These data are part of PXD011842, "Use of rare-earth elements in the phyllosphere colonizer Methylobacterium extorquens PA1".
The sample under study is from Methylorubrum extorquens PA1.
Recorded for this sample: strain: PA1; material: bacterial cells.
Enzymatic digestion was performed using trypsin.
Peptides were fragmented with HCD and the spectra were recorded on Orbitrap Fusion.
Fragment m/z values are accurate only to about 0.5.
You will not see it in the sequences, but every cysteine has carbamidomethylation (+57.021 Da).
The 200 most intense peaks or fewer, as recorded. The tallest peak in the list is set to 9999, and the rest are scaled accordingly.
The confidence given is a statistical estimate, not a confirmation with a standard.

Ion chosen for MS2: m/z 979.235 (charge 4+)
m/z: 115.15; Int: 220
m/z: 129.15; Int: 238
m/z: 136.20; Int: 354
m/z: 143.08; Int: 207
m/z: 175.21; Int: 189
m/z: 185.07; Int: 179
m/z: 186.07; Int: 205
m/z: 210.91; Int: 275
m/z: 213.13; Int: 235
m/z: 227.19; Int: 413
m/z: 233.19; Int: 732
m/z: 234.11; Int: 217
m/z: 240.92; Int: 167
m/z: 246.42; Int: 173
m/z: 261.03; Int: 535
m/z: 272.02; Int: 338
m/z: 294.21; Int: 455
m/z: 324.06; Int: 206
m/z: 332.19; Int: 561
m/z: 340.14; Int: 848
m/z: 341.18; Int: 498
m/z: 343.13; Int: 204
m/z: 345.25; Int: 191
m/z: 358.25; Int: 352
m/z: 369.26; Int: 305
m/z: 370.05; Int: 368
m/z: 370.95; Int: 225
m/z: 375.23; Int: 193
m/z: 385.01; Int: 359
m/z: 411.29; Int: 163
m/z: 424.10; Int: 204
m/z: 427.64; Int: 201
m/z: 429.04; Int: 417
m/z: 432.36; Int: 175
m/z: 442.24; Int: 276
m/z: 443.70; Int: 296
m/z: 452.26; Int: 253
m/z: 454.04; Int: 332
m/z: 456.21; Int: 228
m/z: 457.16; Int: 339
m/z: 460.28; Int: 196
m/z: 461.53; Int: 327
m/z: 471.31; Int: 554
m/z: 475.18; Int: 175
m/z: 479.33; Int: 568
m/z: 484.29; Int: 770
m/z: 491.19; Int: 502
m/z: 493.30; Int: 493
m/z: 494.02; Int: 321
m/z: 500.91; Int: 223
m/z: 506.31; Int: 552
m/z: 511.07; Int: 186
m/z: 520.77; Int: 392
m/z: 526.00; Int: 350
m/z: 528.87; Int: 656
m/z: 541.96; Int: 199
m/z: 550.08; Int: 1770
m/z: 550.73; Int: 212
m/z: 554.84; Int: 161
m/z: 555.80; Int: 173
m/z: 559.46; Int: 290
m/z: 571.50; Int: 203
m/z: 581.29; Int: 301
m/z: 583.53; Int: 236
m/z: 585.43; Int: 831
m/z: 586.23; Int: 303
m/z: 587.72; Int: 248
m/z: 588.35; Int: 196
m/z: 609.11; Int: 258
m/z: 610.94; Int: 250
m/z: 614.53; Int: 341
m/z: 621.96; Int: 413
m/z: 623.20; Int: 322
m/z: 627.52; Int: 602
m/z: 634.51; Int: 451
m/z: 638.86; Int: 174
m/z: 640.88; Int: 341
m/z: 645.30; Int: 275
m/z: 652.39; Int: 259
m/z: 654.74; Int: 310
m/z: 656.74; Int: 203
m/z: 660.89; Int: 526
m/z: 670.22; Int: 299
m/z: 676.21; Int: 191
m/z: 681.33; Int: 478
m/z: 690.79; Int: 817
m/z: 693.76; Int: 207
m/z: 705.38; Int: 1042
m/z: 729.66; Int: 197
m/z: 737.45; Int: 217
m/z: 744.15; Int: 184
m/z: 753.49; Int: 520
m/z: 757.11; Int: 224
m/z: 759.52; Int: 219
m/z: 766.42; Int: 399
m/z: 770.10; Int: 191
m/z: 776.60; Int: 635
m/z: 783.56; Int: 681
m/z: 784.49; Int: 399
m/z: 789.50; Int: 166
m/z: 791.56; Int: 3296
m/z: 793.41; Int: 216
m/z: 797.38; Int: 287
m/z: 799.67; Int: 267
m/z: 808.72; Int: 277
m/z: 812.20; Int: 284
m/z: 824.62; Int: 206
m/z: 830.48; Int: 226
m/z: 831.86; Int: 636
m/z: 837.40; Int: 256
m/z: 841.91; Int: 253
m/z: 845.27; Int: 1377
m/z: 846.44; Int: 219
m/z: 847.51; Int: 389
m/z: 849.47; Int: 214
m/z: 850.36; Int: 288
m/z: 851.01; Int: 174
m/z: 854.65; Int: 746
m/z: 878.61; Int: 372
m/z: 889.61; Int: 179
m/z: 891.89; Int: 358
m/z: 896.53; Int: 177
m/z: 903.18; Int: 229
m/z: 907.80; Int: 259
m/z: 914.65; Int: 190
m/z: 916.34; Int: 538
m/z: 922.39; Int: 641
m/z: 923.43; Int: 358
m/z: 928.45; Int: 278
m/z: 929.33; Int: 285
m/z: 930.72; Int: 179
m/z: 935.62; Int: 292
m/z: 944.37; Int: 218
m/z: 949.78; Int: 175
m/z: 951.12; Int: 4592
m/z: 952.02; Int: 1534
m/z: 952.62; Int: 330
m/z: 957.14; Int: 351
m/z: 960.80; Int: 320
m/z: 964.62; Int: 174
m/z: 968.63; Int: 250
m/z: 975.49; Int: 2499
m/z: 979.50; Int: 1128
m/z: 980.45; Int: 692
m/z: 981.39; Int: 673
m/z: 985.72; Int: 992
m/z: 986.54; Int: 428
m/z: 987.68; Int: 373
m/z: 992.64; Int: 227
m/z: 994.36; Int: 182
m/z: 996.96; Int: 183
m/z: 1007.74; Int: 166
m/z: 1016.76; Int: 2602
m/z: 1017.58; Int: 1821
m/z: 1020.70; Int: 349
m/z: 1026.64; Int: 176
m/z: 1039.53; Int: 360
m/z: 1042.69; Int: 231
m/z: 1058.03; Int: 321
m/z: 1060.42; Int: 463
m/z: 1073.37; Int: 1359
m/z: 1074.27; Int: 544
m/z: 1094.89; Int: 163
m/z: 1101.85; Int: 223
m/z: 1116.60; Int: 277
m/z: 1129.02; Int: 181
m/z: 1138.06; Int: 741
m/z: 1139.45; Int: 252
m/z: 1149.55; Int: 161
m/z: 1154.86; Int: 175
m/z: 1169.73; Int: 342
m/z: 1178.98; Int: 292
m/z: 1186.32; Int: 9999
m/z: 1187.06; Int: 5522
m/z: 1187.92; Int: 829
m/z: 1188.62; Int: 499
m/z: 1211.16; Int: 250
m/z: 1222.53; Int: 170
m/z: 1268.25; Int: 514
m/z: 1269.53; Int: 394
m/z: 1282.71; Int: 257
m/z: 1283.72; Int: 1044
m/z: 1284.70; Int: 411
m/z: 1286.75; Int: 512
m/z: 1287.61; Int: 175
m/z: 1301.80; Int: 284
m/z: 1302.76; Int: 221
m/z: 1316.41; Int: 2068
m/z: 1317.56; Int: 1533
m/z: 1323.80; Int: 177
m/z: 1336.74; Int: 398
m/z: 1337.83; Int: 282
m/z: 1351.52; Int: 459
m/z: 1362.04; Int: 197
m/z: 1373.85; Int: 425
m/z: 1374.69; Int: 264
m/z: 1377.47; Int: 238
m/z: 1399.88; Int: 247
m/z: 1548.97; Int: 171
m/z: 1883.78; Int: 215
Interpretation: MAEKPLIMALANPYPEIMPDLAEQARPDAMICTGR
ID confidence: 0.98
Other possibilities: -
Formula: C169H277N45O51S5 | Explained intensity: 30% | Backbone bonds with an ion: 13 of 34 | Order not shown by the fragments: M1-E3, K4-L6, M8-A9, P15-E16, P19-A29, M30-R35
Labelled peaks: 136.20 -> Y immonium, 332.19 -> b3, 550.08 -> b10^2+, 585.43 -> b11^2+, 670.22 -> b6, 690.79 -> b13^2+, 737.45 -> y6, 783.56 -> b7, 784.49 -> b7 13C, 845.27 -> y15^2+ or y22^3+, 951.12 -> y17^2+, 985.72 -> b9, 986.54 -> b9 13C, 1016.76 -> y18^2+, 1073.37 -> y19^2+, 1169.73 -> b11, 1186.32 -> y21^2+, 1283.72 -> b12, 1284.70 -> b12 13C, 1316.41 -> y23^2+